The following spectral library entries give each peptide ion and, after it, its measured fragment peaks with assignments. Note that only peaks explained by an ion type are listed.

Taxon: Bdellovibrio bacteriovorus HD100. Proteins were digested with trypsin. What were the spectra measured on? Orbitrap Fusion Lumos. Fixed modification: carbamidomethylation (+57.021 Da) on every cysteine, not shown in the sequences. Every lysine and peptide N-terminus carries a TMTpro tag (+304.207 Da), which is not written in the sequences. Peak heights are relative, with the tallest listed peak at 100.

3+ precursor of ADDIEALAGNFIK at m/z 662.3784
120.080	5	imm F
243.109	6	internal AGN
319.139	6	internal GNF
376.252	5	b1
390.177	4	internal AGNF
451.320	88	y1
491.278	7	b2
564.404	67	y2
606.305	74	b3
711.472	22	y3
719.389	63	b4
820.440	4	a5
825.514	8	y4
848.431	62	b5
865.510	10	y5-NH3
882.536	22	y5
891.473	5	a6
901.459	6	b6-H2O
919.468	100	b6
936.548	6	y6-NH3
953.574	8	y6
1032.553	14	b7
1103.590	5	b8
How sure: near certain

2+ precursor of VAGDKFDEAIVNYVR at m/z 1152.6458
175.118	27	y1
305.214	14	intact tag
376.286	19	a1
404.281	48	b1
475.318	22	b2
551.292	25	y4
647.366	30	b4
650.361	23	y5
771.426	20	b9++
827.965	30	b10++
829.462	54	y11++
834.478	41	y7
877.500	18	b11++
915.485	13	y13++
934.519	22	b12++
951.003	28	y14++
963.523	100	y8
1143.640	18	precursor-H2O++
1144.128	55	precursor-NH3++
1225.620	16	y10
1341.759	25	b7
1470.808	16	b8
1657.916	46	y11
1829.954	14	y13
1900.996	38	y14
How sure: near certain

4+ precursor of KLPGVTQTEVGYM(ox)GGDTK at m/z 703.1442
136.075	30	imm Y
369.261	8	b1++
425.805	22	b2++
451.319	40	y1
464.739	7	y6++
502.840	15	b4++
552.371	95	y2
593.892	8	b6-H2O++
602.898	36	b6++
657.923	10	b7-H2O++
666.927	45	b7++
667.393	10	y3
708.446	25	b8-H2O++
717.451	37	b8++
724.415	20	y4
772.967	24	b9-H2O++
781.435	68	y5
781.972	100	b9++
831.507	24	b10++
850.601	13	b2
851.013	9	b11-H2O++
860.017	68	b11++
864.471	9	y6-CH4SO
928.470	9	y6
How sure: near certain